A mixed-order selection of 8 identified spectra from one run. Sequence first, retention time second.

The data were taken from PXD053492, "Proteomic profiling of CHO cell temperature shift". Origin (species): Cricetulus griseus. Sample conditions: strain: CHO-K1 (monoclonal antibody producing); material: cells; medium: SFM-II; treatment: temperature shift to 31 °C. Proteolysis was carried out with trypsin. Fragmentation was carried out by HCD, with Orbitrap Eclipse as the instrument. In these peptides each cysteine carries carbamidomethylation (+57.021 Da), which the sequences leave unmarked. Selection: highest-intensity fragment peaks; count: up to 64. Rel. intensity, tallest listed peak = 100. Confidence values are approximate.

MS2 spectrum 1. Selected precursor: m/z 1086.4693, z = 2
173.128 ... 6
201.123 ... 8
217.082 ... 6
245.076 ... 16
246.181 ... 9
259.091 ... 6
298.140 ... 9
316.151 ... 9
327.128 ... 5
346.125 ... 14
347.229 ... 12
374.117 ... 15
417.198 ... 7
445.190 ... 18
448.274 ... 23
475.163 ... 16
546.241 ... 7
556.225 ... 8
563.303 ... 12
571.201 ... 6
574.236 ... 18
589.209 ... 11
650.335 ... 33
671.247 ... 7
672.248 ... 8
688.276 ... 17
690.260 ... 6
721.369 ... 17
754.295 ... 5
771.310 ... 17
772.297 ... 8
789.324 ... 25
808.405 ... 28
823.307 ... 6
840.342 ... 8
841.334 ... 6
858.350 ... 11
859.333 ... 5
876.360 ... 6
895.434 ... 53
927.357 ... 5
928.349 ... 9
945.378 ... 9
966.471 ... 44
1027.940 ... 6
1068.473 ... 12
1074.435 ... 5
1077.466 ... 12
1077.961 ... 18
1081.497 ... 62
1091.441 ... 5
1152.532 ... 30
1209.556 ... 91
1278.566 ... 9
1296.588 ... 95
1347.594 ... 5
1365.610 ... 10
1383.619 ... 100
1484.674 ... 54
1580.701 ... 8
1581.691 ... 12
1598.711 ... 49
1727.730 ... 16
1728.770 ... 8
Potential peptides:
* VTDEENTSSGADASSASDTTVK | high
Assigned peaks: 246.181 [y2] | 347.229 [y3] | 448.274 [y4] | 563.303 [y5] | 650.335 [y6] | 721.369 [y7] | 808.405 [y8] | 895.434 [y9] | 966.471 [y10] | 1081.497 [y11] | 1152.532 [y12] | 1209.556 [y13] | 1296.588 [y14] | 1383.619 [y15] | 1484.674 [y16] | 1598.711 [y17] | 201.123 [b2] | 316.151 [b3] | 445.190 [b4] | 574.236 [b5] | 688.276 [b6] | 789.324 [b7] | 876.360 [b8] | 1091.441 [b11] | 1278.566 [y14-H2O] | 1365.610 [y15-H2O] | 1580.701 [y17-H2O] | 1581.691 [y17-NH3] | 1027.940 [y21-H2O 2+] | 298.140 [b3-H2O] | 556.225 [b5-H2O] | 671.247 [b6-NH3] | 771.310 [b7-H2O] | 772.297 [b7-NH3] | 858.350 [b8-H2O] | 859.333 [b8-NH3] | 945.378 [b9-H2O] | 173.128 [a2] | 417.198 [a4] | 546.241 [a5] | 1077.466 [parent-H2O 2+] | 1077.961 [parent-NH3 2+] | 217.082 [int(TD)] | 245.076 [int(DE)] | 259.091 [int(EE)] | 346.125 [int(TDE)] | 374.117 [int(DEE)] | 475.163 [int(TDEE)]
Eluted at 35.8 min

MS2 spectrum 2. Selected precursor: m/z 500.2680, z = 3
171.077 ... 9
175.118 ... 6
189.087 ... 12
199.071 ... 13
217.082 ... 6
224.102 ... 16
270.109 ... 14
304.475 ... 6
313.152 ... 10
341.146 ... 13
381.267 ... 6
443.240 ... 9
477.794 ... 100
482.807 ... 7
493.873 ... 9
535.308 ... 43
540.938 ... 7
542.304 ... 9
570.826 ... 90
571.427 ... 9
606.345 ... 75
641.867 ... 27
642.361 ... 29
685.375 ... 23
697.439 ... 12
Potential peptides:
* ESAAADTRPTVRPK | high
Assigned peaks: 697.439 [y6] | 477.794 [y8 2+] | 535.308 [y9 2+] | 570.826 [y10 2+] | 606.345 [y11 2+] | 641.867 [y12 2+] | 685.375 [y13 2+] | 217.082 [b2] | 199.071 [b2-H2O] | 270.109 [b3-H2O] | 341.146 [b4-H2O] | 189.087 [a2]
Eluted at 20.0 min

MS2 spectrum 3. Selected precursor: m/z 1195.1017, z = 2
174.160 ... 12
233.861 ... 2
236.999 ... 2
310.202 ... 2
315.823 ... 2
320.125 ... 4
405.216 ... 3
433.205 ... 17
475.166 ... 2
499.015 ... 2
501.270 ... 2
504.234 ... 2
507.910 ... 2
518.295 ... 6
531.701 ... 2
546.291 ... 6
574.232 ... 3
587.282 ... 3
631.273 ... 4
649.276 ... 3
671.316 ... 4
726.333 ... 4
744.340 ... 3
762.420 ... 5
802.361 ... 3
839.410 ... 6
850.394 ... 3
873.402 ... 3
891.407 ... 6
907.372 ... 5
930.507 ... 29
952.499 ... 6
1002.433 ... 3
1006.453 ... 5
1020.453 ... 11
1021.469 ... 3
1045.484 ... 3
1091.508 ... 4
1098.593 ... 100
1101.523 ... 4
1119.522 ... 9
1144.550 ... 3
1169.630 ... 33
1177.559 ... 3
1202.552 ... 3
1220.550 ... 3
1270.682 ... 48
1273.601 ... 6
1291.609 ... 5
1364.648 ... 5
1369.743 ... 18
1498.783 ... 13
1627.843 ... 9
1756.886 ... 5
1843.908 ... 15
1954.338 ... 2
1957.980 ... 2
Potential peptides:
* LGFDISEEEVTAPAPATCQILK | high
Assigned peaks: 762.420 [y6] | 930.507 [y8] | 1098.593 [y10] | 1169.630 [y11] | 1270.682 [y12] | 1369.743 [y13] | 1498.783 [y14] | 1627.843 [y15] | 1756.886 [y16] | 1843.908 [y17] | 433.205 [b4] | 546.291 [b5] | 891.407 [b8] | 1020.453 [b9] | 1119.522 [b10] | 1220.550 [b11] | 1291.609 [b12] | 873.402 [b8-H2O] | 1002.433 [b9-H2O] | 1101.523 [b10-H2O] | 1202.552 [b11-H2O] | 1273.601 [b12-H2O] | 405.216 [a4] | 518.295 [a5] | 320.125 [int(GFD)] | 475.166 [int(SEEE)] | 671.316 [int(PATCQI)]
Eluted at 108.7 min

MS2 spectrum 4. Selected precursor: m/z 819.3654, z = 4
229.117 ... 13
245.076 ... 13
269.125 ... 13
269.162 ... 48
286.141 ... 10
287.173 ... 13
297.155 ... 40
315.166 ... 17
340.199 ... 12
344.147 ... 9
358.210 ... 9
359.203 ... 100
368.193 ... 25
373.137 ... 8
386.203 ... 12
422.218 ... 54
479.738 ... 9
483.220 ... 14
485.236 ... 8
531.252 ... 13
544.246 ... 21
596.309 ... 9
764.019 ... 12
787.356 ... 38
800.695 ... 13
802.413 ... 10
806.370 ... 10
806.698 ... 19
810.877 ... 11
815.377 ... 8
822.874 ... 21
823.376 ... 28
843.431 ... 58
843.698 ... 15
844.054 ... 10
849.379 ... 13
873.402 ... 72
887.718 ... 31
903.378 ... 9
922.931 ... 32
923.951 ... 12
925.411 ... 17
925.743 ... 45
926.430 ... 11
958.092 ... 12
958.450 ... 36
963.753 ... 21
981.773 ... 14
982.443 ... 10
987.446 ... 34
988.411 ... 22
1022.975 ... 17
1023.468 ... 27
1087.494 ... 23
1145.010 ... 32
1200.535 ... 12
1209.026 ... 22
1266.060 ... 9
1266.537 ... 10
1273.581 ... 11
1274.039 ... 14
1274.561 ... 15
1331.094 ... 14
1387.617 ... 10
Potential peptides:
* GGTVADLDEQDEEAVTAGGKEDEDPSKGDPSR | high
Assigned peaks: 359.203 [y3] | 531.252 [y5] | 843.431 [y8] | 422.218 [y8 2+] | 958.450 [y9] | 479.738 [y9 2+] | 1087.494 [y10] | 544.246 [y10 2+] | 787.356 [y15 2+] | 822.874 [y16 2+] | 873.402 [y17 2+] | 922.931 [y18 2+] | 1022.975 [y20 2+] | 1145.010 [y22 2+] | 1209.026 [y23 2+] | 806.370 [y23 3+] | 849.379 [y24 3+] | 887.718 [y25 3+] | 1387.617 [y26 2+] | 925.411 [y26 3+] | 963.753 [y27 3+] | 987.446 [y28 3+] | 315.166 [b4] | 386.203 [b5] | 1200.535 [y23-NH3 2+] | 297.155 [b4-H2O] | 368.193 [b5-H2O] | 483.220 [b6-H2O] | 596.309 [b7-H2O] | 287.173 [a4] | 358.210 [a5] | 229.117 [int(DL)] | 245.076 [int(DE)] | 286.141 [int(VAD)] | 344.147 [int(DLD)] | 373.137 [int(DEQ)] | 485.236 [int(PSKGD)] | 806.698 [y23 3+ 13C] | 823.376 [y16 2+ 13C] | 925.743 [y26 3+ 13C] | 1023.468 [y20 2+ 13C]
Eluted at 57.5 min

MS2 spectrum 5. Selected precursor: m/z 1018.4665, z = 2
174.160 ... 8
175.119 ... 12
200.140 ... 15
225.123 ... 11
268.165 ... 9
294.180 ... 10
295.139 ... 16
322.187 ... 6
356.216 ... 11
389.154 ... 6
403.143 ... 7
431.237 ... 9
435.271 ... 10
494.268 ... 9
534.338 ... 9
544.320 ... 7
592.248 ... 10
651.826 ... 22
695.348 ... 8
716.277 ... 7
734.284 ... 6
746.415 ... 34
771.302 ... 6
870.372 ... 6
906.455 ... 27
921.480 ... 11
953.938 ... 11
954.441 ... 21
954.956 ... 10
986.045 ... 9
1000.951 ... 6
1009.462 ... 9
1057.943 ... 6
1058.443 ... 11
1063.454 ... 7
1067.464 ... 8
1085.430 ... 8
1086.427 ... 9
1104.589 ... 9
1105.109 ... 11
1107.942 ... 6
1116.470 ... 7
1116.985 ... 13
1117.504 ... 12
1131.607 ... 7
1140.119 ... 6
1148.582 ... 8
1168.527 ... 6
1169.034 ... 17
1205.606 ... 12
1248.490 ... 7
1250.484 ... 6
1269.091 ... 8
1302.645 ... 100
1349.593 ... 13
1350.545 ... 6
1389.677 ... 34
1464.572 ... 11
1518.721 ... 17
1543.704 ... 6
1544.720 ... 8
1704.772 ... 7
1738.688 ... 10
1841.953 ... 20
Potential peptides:
* TTEGEESPGELCPDVLFR | high
Assigned peaks: 175.119 [y1] | 322.187 [y2] | 435.271 [y3] | 534.338 [y4] | 746.415 [y6] | 906.455 [y7] | 1148.582 [y9] | 1205.606 [y10] | 1302.645 [y11] | 651.826 [y11 2+] | 1389.677 [y12] | 695.348 [y12 2+] | 1518.721 [y13] | 1704.772 [y15] | 734.284 [b7] | 716.277 [b7-H2O] | 1009.462 [parent-H2O 2+] | 403.143 [int(GEES)]
Eluted at 97.5 min

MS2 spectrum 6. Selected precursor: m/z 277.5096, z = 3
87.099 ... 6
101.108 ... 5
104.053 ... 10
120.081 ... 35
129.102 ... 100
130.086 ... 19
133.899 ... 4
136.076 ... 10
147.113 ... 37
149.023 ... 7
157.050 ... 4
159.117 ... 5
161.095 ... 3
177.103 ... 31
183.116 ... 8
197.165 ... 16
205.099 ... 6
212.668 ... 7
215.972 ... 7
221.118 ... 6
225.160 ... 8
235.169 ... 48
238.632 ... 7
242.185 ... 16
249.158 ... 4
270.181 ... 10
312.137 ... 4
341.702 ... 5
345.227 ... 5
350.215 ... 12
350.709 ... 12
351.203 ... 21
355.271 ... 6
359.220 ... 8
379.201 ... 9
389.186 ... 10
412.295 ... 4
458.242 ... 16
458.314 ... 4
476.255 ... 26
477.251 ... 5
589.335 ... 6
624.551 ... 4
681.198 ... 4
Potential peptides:
* IKIPTMK | high
Assigned peaks: 147.113 [y1] | 379.201 [y3] | 476.255 [y4] | 238.632 [y4 2+] | 589.335 [y5] | 359.220 [y6 2+] | 242.185 [b2] | 355.271 [b3] | 129.102 [y1-H2O] | 130.086 [y1-NH3] | 458.242 [y4-H2O] | 350.215 [y6-H2O 2+] | 350.709 [y6-NH3 2+] | 225.160 [b2-NH3] | 101.108 [imm K] | 104.053 [imm M]
Eluted at 44.9 min

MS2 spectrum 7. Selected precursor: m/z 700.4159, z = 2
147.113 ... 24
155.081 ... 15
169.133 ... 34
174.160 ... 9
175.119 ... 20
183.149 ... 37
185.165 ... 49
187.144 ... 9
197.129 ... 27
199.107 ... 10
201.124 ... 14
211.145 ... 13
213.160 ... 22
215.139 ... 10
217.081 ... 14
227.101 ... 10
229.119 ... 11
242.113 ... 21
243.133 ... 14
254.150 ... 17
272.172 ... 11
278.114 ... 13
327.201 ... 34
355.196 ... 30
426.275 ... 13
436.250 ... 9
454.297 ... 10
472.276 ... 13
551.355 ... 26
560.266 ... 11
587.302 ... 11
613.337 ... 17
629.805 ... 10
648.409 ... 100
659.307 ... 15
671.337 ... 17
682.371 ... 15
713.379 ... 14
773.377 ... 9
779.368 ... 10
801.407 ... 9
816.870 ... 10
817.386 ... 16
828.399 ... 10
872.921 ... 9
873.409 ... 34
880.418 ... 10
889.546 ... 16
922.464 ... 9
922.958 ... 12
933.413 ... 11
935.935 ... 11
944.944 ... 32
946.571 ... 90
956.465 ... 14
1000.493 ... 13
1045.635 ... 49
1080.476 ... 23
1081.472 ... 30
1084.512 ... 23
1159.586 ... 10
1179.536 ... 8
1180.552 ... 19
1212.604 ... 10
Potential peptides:
* SGPIVGGALPPPPIK | high
Assigned peaks: 147.113 [y1] | 454.297 [y4] | 551.355 [y5] | 648.409 [y6] | 889.546 [y9] | 946.571 [y10] | 1045.635 [y11] | 242.113 [b3] | 355.196 [b4] | 436.250 [b5-H2O] | 327.201 [a4]
Looks chimeric with: VGPVLEVSHVFCCPNQVR, charge 3, m/z 699.68; its peaks: 175.119 [y1] | 254.150 [b3] | 613.337 [y5] | 1080.476 [y8] | 1179.536 [y9]
Eluted at 82.2 min

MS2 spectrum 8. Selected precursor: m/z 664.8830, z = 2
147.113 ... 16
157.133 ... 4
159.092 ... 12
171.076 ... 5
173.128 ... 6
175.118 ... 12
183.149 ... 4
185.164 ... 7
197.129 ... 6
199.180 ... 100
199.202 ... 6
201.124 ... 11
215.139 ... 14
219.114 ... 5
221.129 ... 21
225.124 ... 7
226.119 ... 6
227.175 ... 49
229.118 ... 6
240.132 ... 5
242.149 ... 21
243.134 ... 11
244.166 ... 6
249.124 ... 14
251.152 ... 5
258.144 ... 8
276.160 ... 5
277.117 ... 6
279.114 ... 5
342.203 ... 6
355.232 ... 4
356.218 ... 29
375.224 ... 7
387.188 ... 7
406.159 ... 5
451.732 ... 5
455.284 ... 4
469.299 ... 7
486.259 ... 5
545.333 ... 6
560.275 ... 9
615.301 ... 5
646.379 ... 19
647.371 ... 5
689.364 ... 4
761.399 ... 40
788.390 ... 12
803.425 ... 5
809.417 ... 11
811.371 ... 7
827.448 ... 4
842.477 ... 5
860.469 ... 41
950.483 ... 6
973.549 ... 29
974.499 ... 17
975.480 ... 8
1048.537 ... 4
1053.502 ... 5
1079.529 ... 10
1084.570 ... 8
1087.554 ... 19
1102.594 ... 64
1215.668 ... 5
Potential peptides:
* LIELVDTGLVEK | high
Assigned peaks: 147.113 [y1] | 276.160 [y2] | 375.224 [y3] | 545.333 [y5] | 646.379 [y6] | 761.399 [y7] | 860.469 [y8] | 973.549 [y9] | 1102.594 [y10] | 1215.668 [y11] | 227.175 [b2] | 356.218 [b3] | 469.299 [b4] | 258.144 [y2-H2O] | 842.477 [y8-H2O] | 1084.570 [y10-H2O] | 199.180 [a2] | 201.124 [int(VE-CO)] | 215.139 [int(IE-CO)] | 225.124 [int(IE-H2O)] | 229.118 [int(VE)] | 243.134 [int(IE)] | 342.203 [int(ELV)] | 387.188 [int(DTGL)] | 455.284 [int(IELV)]
Looks chimeric with: LQLWDIAGQER, charge 2, m/z 664.85; its peaks: 175.118 [y1] | 242.149 [b2] | 355.232 [b3] | 560.275 [y5] | 788.390 [y7] | 1087.554 [y9]
Eluted at 93.9 min